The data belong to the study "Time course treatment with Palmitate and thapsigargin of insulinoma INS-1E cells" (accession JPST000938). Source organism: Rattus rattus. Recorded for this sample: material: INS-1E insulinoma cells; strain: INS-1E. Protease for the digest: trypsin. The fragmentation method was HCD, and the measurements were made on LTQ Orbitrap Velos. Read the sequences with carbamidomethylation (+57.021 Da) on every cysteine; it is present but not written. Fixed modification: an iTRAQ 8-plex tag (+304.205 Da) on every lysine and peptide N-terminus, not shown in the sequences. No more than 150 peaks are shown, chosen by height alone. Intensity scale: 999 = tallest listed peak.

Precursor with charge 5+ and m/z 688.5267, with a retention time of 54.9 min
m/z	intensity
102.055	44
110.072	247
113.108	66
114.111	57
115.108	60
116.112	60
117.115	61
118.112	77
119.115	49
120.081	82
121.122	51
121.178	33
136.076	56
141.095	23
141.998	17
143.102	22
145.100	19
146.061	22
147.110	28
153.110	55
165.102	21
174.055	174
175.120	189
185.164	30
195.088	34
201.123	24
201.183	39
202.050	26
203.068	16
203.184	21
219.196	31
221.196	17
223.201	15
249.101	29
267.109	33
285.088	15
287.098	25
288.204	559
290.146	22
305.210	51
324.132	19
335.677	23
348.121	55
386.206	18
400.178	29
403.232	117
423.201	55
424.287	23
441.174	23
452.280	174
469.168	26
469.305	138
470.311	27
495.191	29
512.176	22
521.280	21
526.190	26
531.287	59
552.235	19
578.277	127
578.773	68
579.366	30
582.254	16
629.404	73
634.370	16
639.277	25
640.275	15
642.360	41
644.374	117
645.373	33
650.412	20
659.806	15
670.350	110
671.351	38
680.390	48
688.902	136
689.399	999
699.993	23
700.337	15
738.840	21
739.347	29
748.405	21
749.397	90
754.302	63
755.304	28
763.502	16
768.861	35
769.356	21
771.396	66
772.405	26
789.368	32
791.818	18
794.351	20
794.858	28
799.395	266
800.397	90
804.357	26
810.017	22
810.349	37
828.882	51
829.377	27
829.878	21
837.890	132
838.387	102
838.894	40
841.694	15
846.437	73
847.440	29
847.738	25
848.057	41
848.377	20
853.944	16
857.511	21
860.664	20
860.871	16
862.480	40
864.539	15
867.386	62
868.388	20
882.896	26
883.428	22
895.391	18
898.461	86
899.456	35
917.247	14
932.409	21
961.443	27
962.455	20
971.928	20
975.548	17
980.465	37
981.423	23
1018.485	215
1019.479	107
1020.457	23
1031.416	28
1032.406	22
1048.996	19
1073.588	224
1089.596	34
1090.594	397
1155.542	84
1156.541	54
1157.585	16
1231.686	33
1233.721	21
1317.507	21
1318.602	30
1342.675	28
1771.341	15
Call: FW(+31.99)EVISDEHGIDPTGTYHGDSDLQLDR
Match probability: 0.90
Chemical formula: C143[13C]7H220N39[15N]O53
Calculated monoisotopic mass: 3437.5955 Da
Mass error: +0.5 ppm
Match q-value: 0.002
Precursor neutral mass: 3437.597 Da
Order taken from the database: S6-E8, G15-T16, S21-D22
Peak annotations:
102.055 E immonium
110.072 H immonium
113.108 reporter ion
114.111 reporter ion
115.108 reporter ion
116.112 reporter ion
117.115 reporter ion
118.112 reporter ion
119.115 reporter ion
121.122 reporter ion
136.076 Y immonium
175.120 y1
195.088 int. HG
201.123 int. IS
203.068 int. SD
249.101 int. EH-18
267.109 int. EH
290.146 y2
305.210 tag ion
324.132 int. EHG
348.121 int. W(+31.99)E
386.206 y3-17
403.232 y3
423.201 int. HGID
424.287 a1
452.280 b1
469.168 int. SDEH
531.287 y4
578.277 y10(2+)
578.773 y10(2+)+i
642.360 a2
644.374 y5
645.373 y5+i
659.806 y11(2+)
670.350 b2
671.351 b2+i
738.840 y13(2+)
739.347 y13(2+)+i
768.861 b10(2+)
769.356 b10(2+)+i
771.396 a3
772.405 a3+i
789.368 y14(2+)
799.395 b3
800.397 b3+i
810.017 y22(3+)
810.349 y22(3+)+i
828.882 y15-18(2+)
829.377 y15-18(2+)+i
829.878 y15-18(2+)+2i
837.890 y15(2+)
838.387 y15(2+)+i
838.894 y15(2+)+2i
846.437 y7
847.440 y7+i
847.738 y23(3+)
895.391 y16(2+)
898.461 b4
899.456 b4+i
932.409 b22(3+)
961.443 y8
962.455 y8+i
971.928 y18-17(2+)
980.465 y18(2+)
1018.485 y9
1019.479 y9+i
1048.996 y19(2+)
1155.542 y10
1156.541 y10+i
1318.602 y11
1342.675 b8